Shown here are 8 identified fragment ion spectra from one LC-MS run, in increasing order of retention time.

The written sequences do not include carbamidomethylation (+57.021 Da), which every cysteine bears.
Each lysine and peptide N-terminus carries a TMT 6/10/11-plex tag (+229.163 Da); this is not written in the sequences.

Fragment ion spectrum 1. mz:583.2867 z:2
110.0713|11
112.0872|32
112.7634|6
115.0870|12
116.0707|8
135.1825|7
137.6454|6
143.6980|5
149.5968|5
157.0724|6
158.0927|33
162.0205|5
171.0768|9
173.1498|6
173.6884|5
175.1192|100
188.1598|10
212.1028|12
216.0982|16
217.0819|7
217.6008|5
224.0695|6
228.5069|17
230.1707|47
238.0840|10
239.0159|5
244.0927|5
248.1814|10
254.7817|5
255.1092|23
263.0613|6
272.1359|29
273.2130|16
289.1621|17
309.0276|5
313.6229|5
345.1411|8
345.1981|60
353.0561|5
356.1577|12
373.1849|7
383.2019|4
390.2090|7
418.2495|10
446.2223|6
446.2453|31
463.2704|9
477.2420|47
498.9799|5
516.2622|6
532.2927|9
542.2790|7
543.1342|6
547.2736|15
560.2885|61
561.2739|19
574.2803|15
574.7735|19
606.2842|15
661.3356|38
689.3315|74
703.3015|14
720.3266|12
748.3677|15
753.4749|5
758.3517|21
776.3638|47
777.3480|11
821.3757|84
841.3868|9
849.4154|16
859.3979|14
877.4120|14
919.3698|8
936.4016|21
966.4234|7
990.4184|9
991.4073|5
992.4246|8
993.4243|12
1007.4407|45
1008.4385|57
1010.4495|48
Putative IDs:
* DTNESTNR: confident
Peak assignments:
112.0872 imm. R-NH3
158.0927 y1-NH3
175.1192 y1
216.0982 internal TN
217.0819 internal ES
230.1707 intact tag
244.0927 internal NE
272.1359 y2-NH3
289.1621 y2
345.1411 internal TNE
345.1981 b1
373.1849 y3-NH3
390.2090 y3
418.2495 a2
446.2453 b2
477.2420 y4
532.2927 a3
542.2790 b3-H2O
560.2885 b3
574.2803 precursor-H2O++
574.7735 precursor-NH3++
606.2842 y5
661.3356 a4
689.3315 b4
703.3015 y6-NH3
720.3266 y6
748.3677 a5
758.3517 b5-H2O
776.3638 b5
821.3757 y7
849.4154 a6
859.3979 b6-H2O
877.4120 b6

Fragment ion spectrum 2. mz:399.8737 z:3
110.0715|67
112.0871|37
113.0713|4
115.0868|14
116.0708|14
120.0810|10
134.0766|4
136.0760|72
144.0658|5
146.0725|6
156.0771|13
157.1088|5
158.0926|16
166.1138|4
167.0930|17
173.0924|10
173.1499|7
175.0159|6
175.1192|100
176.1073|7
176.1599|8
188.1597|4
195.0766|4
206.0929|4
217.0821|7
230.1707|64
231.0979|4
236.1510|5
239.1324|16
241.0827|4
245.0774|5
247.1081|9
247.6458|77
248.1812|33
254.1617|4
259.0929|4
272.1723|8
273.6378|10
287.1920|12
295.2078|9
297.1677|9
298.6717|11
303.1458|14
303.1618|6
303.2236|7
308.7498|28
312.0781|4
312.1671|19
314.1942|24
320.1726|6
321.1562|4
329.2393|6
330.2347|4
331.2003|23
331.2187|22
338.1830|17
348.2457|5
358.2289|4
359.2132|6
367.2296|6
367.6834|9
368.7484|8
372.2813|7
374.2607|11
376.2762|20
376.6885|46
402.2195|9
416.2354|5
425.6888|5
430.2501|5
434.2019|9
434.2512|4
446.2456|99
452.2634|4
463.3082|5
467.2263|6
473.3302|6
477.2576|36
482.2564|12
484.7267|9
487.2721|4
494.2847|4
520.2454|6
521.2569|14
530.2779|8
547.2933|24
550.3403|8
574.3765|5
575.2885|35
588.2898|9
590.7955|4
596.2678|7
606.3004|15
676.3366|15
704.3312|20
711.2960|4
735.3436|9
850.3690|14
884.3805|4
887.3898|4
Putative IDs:
* TDEEYRR: confident
Peak assignments:
112.0871 imm. R-NH3
136.0760 imm. Y
157.1088 y1-H2O
158.0926 y1-NH3
166.1138 y2++
175.1192 y1
217.0821 internal DE-CO
230.1707 intact tag
231.0979 internal EE-CO
239.1324 y3-NH3++
241.0827 internal EE-H2O
245.0774 internal DE
247.6458 y3++
259.0929 internal EE
303.1618 y4-H2O++
303.2236 a1
312.1671 y4++
314.1942 y2-NH3
320.1726 internal YR
331.2187 b1
367.6834 y5-H2O++
376.6885 y5++
425.6888 y6-NH3++
434.2019 y6++
446.2456 b2
477.2576 y3-NH3
494.2847 y3
547.2933 a3
575.2885 b3
606.3004 y4-NH3
676.3366 a4
704.3312 b4
735.3436 y5-NH3
850.3690 y6-NH3

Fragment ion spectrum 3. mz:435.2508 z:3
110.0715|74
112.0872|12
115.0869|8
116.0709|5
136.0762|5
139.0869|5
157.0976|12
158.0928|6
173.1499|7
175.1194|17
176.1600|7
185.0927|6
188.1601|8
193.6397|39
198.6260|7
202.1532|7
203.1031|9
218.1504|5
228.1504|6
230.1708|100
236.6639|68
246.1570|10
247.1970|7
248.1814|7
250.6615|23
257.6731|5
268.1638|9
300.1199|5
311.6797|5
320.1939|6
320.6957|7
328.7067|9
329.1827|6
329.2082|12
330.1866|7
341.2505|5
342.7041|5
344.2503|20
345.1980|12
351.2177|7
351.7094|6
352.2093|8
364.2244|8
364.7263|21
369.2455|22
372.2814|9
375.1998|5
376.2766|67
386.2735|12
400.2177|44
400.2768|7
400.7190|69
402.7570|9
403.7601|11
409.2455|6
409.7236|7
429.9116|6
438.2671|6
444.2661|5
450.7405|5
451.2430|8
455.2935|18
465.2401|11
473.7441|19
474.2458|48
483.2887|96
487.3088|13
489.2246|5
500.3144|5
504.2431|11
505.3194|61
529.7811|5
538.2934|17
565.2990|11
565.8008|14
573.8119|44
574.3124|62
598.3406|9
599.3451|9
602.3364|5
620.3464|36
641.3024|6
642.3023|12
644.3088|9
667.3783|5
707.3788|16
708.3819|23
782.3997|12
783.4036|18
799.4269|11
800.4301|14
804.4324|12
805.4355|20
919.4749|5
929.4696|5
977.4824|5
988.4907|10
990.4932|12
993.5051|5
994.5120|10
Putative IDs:
* RNPSDEK: confident
Peak assignments:
112.0872 imm. R-NH3
193.6397 b1++
230.1708 intact tag
250.6615 b2++
300.1199 internal PSD
342.7041 b4++
376.2766 y1
386.2735 b1
400.2177 b5++
450.7405 y6-H2O++
483.2887 b2-NH3
487.3088 y2-H2O
500.3144 b2
505.3194 y2
602.3364 y3-H2O
620.3464 y3
667.3783 b4-NH3
707.3788 y4
782.3997 b5-NH3
799.4269 b5
804.4324 y5

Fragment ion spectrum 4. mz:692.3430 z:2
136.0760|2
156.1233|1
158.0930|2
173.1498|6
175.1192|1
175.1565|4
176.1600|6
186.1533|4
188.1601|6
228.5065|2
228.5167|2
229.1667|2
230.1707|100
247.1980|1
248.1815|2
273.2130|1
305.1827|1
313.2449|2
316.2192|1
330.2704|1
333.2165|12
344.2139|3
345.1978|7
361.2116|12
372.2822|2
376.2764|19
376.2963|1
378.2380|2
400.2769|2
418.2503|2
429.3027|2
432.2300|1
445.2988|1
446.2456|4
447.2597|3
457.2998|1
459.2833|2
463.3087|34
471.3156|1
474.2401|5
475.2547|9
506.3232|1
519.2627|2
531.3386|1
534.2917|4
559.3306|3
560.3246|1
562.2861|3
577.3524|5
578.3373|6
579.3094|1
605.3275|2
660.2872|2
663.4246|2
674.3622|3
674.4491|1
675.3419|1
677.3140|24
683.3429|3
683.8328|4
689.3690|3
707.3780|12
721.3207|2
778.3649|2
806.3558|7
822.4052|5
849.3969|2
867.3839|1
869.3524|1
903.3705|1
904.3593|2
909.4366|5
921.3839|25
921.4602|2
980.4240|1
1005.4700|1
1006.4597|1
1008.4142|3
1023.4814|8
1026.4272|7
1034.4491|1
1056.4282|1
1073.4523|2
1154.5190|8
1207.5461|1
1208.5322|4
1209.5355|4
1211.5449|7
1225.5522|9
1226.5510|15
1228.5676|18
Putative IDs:
* MNSDEDSK: confident
Peak assignments:
230.1707 intact tag
333.2165 a1
361.2116 b1
376.2764 y1
445.2988 y2-H2O
447.2597 a2
463.3087 y2
475.2547 b2
534.2917 a3
560.3246 y3-H2O
562.2861 b3
578.3373 y3
660.2872 b4-NH3
677.3140 b4
683.3429 precursor-H2O++
683.8328 precursor-NH3++
689.3690 y4-H2O
707.3780 y4
778.3649 a5
806.3558 b5
822.4052 y5
903.3705 b6-H2O
904.3593 b6-NH3
909.4366 y6
921.3839 b6
980.4240 a7
1005.4700 y7-H2O
1006.4597 y7-NH3
1008.4142 b7
1023.4814 y7

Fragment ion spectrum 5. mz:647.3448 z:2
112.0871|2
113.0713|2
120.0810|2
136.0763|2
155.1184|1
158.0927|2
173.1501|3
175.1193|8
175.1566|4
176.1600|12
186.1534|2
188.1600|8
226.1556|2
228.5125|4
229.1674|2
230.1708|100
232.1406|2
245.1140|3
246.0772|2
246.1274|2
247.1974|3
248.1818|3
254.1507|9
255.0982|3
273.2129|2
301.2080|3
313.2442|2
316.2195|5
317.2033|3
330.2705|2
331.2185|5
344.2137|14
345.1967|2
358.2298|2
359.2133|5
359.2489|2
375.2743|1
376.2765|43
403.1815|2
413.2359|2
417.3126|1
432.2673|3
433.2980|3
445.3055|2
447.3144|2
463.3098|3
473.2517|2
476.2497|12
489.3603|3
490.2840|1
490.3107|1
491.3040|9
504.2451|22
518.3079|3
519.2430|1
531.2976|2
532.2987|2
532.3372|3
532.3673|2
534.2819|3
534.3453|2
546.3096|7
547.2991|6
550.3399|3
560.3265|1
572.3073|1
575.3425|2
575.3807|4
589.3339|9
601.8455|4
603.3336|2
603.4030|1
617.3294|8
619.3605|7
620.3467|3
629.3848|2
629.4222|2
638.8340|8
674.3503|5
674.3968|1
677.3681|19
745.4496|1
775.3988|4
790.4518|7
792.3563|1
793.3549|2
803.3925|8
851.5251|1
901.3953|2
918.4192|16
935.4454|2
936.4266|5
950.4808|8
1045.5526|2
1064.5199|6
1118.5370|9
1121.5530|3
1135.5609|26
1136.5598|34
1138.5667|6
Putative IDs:
* NCIGEDK: confident
Peak assignments:
230.1708 intact tag
316.2195 a1
344.2137 b1
359.2489 y1-NH3
376.2765 y1
476.2497 a2
491.3040 y2
504.2451 b2
589.3339 a3
617.3294 b3
620.3467 y3
638.8340 precursor-NH3++
674.3503 b4
677.3681 y4
775.3988 a5
790.4518 y5
803.3925 b5
901.3953 b6-NH3
918.4192 b6
950.4808 y6

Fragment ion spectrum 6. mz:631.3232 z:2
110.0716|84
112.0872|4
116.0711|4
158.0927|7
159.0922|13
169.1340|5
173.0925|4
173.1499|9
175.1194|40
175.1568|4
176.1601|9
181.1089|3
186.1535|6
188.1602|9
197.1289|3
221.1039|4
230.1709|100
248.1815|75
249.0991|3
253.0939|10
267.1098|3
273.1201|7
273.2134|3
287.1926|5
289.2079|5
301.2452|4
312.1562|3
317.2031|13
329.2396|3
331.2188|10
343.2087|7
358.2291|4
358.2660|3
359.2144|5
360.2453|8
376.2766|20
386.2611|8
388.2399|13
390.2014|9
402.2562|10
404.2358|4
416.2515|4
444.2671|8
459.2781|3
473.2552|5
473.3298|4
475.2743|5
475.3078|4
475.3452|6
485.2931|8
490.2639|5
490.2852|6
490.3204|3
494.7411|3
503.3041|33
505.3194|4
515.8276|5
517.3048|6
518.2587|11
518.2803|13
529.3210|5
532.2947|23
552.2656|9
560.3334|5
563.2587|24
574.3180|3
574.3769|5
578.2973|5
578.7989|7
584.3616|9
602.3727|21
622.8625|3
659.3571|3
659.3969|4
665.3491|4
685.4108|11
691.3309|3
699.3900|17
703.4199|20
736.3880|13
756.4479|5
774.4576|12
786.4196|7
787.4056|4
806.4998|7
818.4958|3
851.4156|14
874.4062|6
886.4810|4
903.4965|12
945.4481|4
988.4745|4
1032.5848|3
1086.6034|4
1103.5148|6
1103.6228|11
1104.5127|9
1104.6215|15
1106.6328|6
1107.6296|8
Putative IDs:
* SAPVDSWDR: confident
Peak assignments:
112.0872 imm. R-NH3
158.0927 y1-NH3
159.0922 imm. W
175.1194 y1
230.1709 intact tag
273.1201 y2-NH3
289.2079 a1
317.2031 b1
360.2453 a2
388.2399 b2
485.2931 b3
563.2587 y4
584.3616 b4
699.3900 b5
786.4196 b6
874.4062 y7
945.4481 y8

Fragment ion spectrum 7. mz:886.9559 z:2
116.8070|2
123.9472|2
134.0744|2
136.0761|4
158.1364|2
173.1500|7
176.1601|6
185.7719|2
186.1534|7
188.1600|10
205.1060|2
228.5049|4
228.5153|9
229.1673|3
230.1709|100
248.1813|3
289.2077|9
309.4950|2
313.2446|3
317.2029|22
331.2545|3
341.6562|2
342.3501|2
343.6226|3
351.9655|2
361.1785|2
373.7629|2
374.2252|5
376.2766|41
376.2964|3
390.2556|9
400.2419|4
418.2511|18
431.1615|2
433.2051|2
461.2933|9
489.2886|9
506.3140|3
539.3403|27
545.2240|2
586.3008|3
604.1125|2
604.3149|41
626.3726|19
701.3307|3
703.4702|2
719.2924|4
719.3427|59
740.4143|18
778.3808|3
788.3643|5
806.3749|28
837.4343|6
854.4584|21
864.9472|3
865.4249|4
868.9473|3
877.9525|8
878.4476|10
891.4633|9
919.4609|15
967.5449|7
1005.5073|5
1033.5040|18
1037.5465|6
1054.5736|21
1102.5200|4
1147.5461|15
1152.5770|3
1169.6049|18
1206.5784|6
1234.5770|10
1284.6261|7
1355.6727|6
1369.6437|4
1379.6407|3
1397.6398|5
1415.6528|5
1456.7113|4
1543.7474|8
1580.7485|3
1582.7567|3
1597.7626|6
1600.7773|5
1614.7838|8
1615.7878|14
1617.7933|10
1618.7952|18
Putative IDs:
* STADDSLNNSYK: confident
Peak assignments:
136.0761 imm. Y
230.1709 intact tag
289.2077 a1
317.2029 b1
376.2766 y1
390.2556 a2
400.2419 b2-H2O
418.2511 b2
461.2933 a3
489.2886 b3
539.3403 y2
586.3008 b4-H2O
604.3149 b4
626.3726 y3
701.3307 b5-H2O
719.3427 b5
740.4143 y4
778.3808 a6
788.3643 b6-H2O
806.3749 b6
837.4343 y5-NH3
854.4584 y5
877.9525 precursor-H2O++
878.4476 precursor-NH3++
891.4633 a7
919.4609 b7
967.5449 y6
1005.5073 a8
1033.5040 b8
1037.5465 y7-NH3
1054.5736 y7
1147.5461 b9
1152.5770 y8-NH3
1169.6049 y8
1206.5784 a10
1234.5770 b10
1284.6261 y9
1355.6727 y10
1369.6437 a11
1379.6407 b11-H2O
1397.6398 b11
1456.7113 y11

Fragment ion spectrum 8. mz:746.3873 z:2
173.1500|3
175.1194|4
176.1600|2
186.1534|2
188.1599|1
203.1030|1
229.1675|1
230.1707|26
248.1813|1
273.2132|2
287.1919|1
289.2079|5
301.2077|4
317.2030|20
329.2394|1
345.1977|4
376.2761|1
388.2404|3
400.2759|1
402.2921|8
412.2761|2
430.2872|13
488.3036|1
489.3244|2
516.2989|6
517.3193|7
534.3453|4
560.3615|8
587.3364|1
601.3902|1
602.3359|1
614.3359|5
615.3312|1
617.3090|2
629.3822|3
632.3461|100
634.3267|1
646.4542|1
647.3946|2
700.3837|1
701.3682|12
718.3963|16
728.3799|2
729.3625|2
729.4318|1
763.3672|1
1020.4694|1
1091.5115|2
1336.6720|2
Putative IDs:
* STSEEQEALLR: probable
Peak assignments:
175.1194 y1
230.1707 intact tag
289.2079 a1
317.2030 b1
634.3267 b4
729.4318 y6
763.3672 b5
1020.4694 b7
1091.5115 b8

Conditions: The sample derives from Saccharomyces cerevisiae. The study asks which nuclear proteins change in abundance in the earliest stages of replicative aging in budding yeast. Nuclei from young daughter cells (about 0-2 generations) and moderately aged mother cells (about 6-7 generations) from mini-chemostat aging devices were compared by TMT proteomics, with 5 biological replicates per group multiplexed together. Conditions of this sample: strain: BY4743 (diploid); material: isolated nuclei. Proteolysis was carried out with trypsin. Which instrument? Q Exactive.